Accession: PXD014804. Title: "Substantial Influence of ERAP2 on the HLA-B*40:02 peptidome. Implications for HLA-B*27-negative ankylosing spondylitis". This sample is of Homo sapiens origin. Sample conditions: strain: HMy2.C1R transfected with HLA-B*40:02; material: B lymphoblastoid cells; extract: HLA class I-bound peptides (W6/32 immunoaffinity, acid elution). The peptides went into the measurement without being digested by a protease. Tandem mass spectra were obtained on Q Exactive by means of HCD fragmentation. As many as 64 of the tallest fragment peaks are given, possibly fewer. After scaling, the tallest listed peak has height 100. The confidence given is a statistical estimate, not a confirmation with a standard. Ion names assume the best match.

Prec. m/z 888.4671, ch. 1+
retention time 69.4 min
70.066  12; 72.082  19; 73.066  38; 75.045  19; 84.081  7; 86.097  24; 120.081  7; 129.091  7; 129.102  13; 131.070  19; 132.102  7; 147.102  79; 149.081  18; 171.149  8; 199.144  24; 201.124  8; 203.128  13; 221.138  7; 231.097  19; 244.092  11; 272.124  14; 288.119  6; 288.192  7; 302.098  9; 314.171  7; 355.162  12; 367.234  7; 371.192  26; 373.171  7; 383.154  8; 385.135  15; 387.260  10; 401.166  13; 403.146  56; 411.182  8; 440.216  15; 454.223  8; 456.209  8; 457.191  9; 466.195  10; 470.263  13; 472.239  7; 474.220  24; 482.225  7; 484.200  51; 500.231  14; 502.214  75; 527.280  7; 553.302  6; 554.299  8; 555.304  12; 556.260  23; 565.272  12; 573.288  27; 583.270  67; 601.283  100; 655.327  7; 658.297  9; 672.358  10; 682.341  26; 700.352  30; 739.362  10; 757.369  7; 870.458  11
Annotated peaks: y1 at 132.102, y3 at 288.192, y4 at 387.260, b2 at 231.097, b3 at 288.119, b4 at 403.146, b5 at 502.214, b6 at 601.283, b7 at 700.352, b8 at 757.369, b4-H2O at 385.135, b5-H2O at 484.200, b6-H2O at 583.270, b7-H2O at 682.341, b8-H2O at 739.362, a5 at 474.220, a6 at 573.288, a7 at 672.358, precursor-H2O at 870.458, VV-CO internal at 171.149, VV internal at 199.144, GDV internal at 272.124, EGD internal at 302.098, DVV internal at 314.171, GDVV internal at 371.192, EGDV internal at 401.166, imm. V at 72.082, imm. L/I at 86.097
Proposed peptides:
* TEGDVVVGI: 99%
Modifications: none
Chemical formula: C38H65N9O15
Error: -0.2 ppm
Share of listed intensity explained: 60%
Observed mass: 887.460 Da
Residues whose order the peaks leave open: T1-E2